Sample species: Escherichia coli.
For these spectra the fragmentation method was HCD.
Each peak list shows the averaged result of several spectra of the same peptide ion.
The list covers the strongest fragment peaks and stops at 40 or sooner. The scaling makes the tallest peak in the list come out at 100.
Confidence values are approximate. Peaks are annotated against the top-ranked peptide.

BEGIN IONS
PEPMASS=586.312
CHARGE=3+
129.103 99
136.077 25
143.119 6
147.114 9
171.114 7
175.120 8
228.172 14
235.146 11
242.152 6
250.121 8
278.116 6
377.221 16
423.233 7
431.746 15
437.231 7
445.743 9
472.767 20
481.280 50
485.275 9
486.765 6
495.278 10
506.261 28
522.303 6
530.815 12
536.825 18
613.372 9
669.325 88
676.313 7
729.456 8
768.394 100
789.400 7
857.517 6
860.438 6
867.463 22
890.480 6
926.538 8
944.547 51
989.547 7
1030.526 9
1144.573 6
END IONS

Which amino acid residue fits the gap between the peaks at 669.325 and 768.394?
Spacing 99.069 -> valine (V), residue mass 99.068.

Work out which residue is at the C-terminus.
That is arginine (R).

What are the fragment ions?
y1 +R = 175.120, y3 +TT = 377.221, y4 +E = 506.261, y5 +Y = 669.325, y6 +V = 768.394, y7 +V = 867.463, y8 +Y = 1030.526, y9 +N = 1144.573, b4 = 485.275, b5 +K = 613.372, b7 +NY = 890.480, b7²⁺ = 445.743, b8 +V = 989.547, b8²⁺ = 495.278, b7-NH3²⁺ = 437.231, b8-NH3²⁺ = 486.765, internal-NY-CO = 250.121, internal-NY = 278.116, imm(Y) = 136.077

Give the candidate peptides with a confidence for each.
KENLKNYVVYETTR
Confidence: 99%
Competing matches: none

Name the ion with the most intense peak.
m/z 768.394 corresponds to y6, i.e. the last 6 residues (VYETTR), charge 1+.

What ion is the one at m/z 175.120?
Assignment for m/z 175.120: y1, i.e. the last residue (R), charge 1+.